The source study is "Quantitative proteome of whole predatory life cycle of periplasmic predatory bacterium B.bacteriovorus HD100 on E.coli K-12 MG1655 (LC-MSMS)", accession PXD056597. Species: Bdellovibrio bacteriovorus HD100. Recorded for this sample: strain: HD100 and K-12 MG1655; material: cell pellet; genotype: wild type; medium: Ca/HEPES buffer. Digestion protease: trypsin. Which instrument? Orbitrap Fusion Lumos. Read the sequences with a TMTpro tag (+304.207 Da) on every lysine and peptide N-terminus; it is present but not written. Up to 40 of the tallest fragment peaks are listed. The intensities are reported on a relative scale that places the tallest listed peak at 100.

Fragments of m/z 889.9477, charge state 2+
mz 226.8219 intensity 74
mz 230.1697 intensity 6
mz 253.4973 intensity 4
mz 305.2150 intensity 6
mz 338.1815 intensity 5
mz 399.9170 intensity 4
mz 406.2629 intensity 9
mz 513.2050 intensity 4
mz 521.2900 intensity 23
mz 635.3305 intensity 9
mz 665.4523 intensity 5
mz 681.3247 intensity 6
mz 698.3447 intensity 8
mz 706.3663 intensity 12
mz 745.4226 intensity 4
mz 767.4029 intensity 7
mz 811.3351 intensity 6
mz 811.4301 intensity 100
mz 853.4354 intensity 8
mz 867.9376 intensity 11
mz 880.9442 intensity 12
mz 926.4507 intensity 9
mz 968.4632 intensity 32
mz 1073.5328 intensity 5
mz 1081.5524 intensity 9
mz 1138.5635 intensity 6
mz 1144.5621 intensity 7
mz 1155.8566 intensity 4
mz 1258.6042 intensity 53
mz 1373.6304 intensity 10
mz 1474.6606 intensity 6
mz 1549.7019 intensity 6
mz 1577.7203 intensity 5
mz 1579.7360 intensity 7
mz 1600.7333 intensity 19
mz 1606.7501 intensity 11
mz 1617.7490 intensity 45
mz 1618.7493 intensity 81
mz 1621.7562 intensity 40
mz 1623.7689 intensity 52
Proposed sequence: TDNAFDLGTTTYR
Reliability: 0.99
Modifications: only the fixed ones
Calculated mass: 1777.8807 Da
Matched intensity: 45%
Cleavages seen: 9 of 12
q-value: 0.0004
Protein match: Cell wall surface anchor family protein (Bd0704, Q6MPY4)
Protein positions: 1204-1216
Precursor neutral mass: 1777.881 Da
Order not fixed by the main ion series: Y12-R13
Ions assigned:
mz 226.8219 intensity 74 label unknown
mz 230.1697 intensity 6 label unknown
mz 253.4973 intensity 4 label unknown
mz 305.2150 intensity 6 label cleaved tag
mz 338.1815 intensity 5 label y2
mz 399.9170 intensity 4 label unknown
mz 406.2629 intensity 9 label b1
mz 513.2050 intensity 4 label unknown
mz 521.2900 intensity 23 label b2
mz 635.3305 intensity 9 label b3
mz 665.4523 intensity 5 label unknown
mz 681.3247 intensity 6 label y6-17
mz 698.3447 intensity 8 label y6
mz 706.3663 intensity 12 label b4
mz 745.4226 intensity 4 label unknown
mz 767.4029 intensity 7 label unknown
mz 811.3351 intensity 6 label unknown
mz 811.4301 intensity 100 label y7
mz 853.4354 intensity 8 label b5
mz 867.9376 intensity 11 label unknown
mz 880.9442 intensity 12 label prec-18^2
mz 926.4507 intensity 9 label y8
mz 968.4632 intensity 32 label b6
mz 1073.5328 intensity 5 label y9
mz 1081.5524 intensity 9 label b7
mz 1138.5635 intensity 6 label b8
mz 1144.5621 intensity 7 label y10
mz 1155.8566 intensity 4 label unknown
mz 1258.6042 intensity 53 label y11
mz 1373.6304 intensity 10 label y12
mz 1474.6606 intensity 6 label unknown
mz 1549.7019 intensity 6 label unknown
mz 1577.7203 intensity 5 label unknown
mz 1579.7360 intensity 7 label unknown
mz 1600.7333 intensity 19 label unknown
mz 1606.7501 intensity 11 label unknown
mz 1617.7490 intensity 45 label unknown
mz 1618.7493 intensity 81 label unknown
mz 1621.7562 intensity 40 label unknown
mz 1623.7689 intensity 52 label unknown